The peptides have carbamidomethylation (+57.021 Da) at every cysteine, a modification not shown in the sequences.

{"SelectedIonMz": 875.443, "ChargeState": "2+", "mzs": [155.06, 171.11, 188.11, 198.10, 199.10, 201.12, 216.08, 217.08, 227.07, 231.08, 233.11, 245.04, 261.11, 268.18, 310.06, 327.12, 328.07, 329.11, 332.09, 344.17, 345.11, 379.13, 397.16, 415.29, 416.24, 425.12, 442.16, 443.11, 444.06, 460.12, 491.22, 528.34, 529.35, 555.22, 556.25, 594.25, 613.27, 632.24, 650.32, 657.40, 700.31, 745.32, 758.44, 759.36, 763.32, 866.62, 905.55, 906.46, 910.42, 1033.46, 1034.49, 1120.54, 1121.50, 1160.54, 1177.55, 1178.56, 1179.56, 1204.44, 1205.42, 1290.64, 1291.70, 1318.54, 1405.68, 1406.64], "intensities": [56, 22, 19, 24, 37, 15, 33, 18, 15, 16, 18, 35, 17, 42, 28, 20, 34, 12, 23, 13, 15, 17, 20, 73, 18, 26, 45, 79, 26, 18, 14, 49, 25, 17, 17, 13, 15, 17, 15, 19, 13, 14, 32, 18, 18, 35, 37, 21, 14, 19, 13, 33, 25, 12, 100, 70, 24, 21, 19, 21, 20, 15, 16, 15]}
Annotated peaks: 155.06 -> y1 +K[Label:13C(6)15N(2)] | 268.18 -> y2 +I | 415.29 -> y3 +F | 528.34 -> y4 +I | 657.40 -> y5 +E | 758.44 -> y6 +T | 905.55 -> y7 +F | 1033.46 -> y8 +Q | 1120.54 -> y9 +S | 1177.55 -> y10 +G | 1290.64 -> y11 +L | 1405.68 -> y12 +D | 216.08 -> b2 +QS | 345.11 -> b3 +E | 460.12 -> b4 +D | 397.16 -> y3-H2O | 1160.54 -> y10-NH3 | 198.10 -> b2-H2O | 199.10 -> b2-NH3 | 327.12 -> b3-H2O | 328.07 -> b3-NH3 | 442.16 -> b4-H2O | 443.11 -> b4-NH3 | 555.22 -> b5-H2O | 613.27 -> b6-NH3 | 700.31 -> b7-NH3 | 1204.44 -> b11-H2O | 1318.54 -> b12-NH3 | 188.11 -> a2 | 866.62 -> p-H2O++ | 416.24 -> y3 isotope | 444.06 -> b4-NH3 isotope | 759.36 -> y6 isotope | 906.46 -> y7 isotope | 1034.49 -> y8 isotope | 1121.50 -> y9 isotope | 1178.56 -> y10 isotope | 1205.42 -> b11-H2O isotope | 1291.70 -> y11 isotope | 1406.64 -> y12 isotope
Peptide candidates:
1. QSEDLGSQFTEIFIK[Label:13C(6)15N(2)] - confident, 99%
Mods: a heavy SILAC label on K15 | Formula: C72[13C]6H120N16[15N]2O27 | Monoisotopic mass: 1748.8712 Da | Matched intensity: 73% | Bond coverage: 13 of 14 | Protein: General vesicular transport factor p115 (USO1, O60763) | Residues: 105-119 | Organism: Homo sapiens | Neutral mass: 1748.871 Da | Residues whose order the peaks leave open: Q1-S2

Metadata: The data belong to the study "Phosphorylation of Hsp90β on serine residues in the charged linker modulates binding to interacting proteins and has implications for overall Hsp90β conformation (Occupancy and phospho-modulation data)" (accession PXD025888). This sample is of Homo sapiens origin. The measurements were made on Orbitrap Fusion. Expect fragment mass errors of up to 0.5 m/z.